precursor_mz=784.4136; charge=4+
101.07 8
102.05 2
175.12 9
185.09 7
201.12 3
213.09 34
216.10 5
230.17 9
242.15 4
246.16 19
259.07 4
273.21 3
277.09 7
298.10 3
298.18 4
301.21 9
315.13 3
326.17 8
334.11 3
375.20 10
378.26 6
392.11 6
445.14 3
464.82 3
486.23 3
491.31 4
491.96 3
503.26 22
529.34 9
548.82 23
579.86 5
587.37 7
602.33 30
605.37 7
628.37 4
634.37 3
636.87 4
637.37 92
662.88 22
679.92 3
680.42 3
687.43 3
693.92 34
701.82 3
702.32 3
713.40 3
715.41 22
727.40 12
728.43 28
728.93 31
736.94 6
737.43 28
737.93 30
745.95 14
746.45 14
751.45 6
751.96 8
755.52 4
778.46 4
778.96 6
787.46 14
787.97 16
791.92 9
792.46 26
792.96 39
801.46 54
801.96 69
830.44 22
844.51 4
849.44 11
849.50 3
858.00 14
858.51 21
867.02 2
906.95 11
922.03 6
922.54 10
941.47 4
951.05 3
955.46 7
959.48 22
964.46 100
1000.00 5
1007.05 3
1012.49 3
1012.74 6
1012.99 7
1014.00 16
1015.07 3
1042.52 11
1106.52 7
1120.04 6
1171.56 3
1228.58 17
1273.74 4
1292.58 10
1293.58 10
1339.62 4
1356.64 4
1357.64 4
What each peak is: 175.12 y1; 246.16 y2; 375.20 y3; 503.26 y4; 602.33 y5; 715.41 y6; 830.44 y7; 959.48 y8; 1106.52 y9; 1292.58 y11; 464.82 b3++; 529.34 b4++; 579.86 b5++; 1273.74 b6; 637.37 b6++; 693.92 b7++; 737.43 b8++; 491.96 b8+++; 801.46 b9++; 858.00 b10++; 922.03 b11++; 1015.07 b13++; 486.23 y4-NH3; 941.47 y8-H2O; 1042.52 y9-CH4SO; 1171.56 y10-CH4SO; 1228.58 y11-CH4SO; 1356.64 y12-CH4SO; 701.82 y12-H2O++; 628.37 b6-H2O++; 728.43 b8-H2O++; 792.46 b9-H2O++; 849.50 b10-NH3++; 201.12 int. IS; 216.10 int. SQ; 242.15 int. QI; 259.07 int. EM(+15.99)-H2O; 277.09 int. EM(+15.99); 315.13 int. QGE; 334.11 int. GEM(+15.99); 392.11 int. M(+15.99)ED; 101.07 imm. Q; 102.05 imm. E; 230.17 intact tag; 702.32 y12-H2O++ M+1; 728.93 b8-H2O++ M+1; 737.93 b8++ M+1; 792.96 b9-H2O++ M+1; 801.96 b9++ M+1; 858.51 b10++ M+1; 922.54 b11++ M+1; 1293.58 y11 M+1; 1357.64 y12-CH4SO M+1
Top hit: (+229.16)-K(+229.16)K(+100.02)LETDISQIQGEM(+15.99)EDIVQEAR (0.80); other (0.20)
Precursor neutral mass: 3133.625 Da

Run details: Species of origin: Mus musculus. Tissue proteins extracted, trypsin digested, TMT 10-plex labeled and pooled; acetyl-lysine immunoaffinity enrichment, then TiO2 phosphopeptide enrichment of flow-through; 2D nanoLC-MS/MS on Dionex UltiMate 3000 with Orbitrap Fusion Lumos, MS2 quantification. The sample: strain: C57BL/6J; material: quadriceps muscle; extract: TiO2 phosphopeptide enrichment (acetyl-lysine flow-through); sex: male; mixed groups: young, aged, aged + Corylin, pooled reference. Peptides were produced with trypsin as the protease. Acquisition was done on Orbitrap Fusion Lumos.